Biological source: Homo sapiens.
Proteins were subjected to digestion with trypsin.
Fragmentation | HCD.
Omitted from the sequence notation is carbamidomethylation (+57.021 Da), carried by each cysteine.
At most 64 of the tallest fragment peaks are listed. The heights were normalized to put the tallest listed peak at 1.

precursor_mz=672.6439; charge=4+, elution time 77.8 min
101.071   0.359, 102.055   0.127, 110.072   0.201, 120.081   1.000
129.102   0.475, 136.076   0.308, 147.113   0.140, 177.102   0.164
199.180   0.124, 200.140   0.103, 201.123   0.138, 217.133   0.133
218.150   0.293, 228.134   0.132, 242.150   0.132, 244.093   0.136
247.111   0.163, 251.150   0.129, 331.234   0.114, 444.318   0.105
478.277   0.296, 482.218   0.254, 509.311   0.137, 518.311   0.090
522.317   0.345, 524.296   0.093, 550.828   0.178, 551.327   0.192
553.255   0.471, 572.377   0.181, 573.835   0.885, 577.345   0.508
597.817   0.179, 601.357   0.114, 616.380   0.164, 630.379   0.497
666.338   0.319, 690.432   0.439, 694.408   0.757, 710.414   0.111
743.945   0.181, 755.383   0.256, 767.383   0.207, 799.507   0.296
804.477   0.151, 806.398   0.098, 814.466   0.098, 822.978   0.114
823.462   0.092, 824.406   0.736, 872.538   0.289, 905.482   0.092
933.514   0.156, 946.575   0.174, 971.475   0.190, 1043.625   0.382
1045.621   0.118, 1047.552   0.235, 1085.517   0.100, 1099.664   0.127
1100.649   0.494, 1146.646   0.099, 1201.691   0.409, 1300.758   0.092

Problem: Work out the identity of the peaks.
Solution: y1 +K 147.113, y2 +A 218.150, y3 +I 331.234, y4 +L 444.318, y5 +Q 572.377, y7 +NL 799.507, y8 +F 946.575, y9 +P 1043.625, y9++ 522.317, y10 +G 1100.649, y10++ 550.828, y11 +T 1201.691, y11++ 601.357, y12 +V 1300.758, b10++ 509.311, b11++ +E 573.835, b12++ +L 630.379, b13++ +Q 694.408, b14++ +V 743.945, b16++ +TG 822.978, y1-H2O 129.102, y2-H2O 200.140, y2-NH3 201.123, b9-NH3 872.538, b16-NH3++ 814.466, internal QV 228.134, internal LQ 242.150, Imm-Q 101.071, Imm-E 102.055, Imm-H 110.072, Imm-F 120.081, y10++ isotope 551.327

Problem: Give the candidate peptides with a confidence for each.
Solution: IKAIVHAVGQELQVTGPFNLQLIAK
Reliability: 99%
Alternatives: none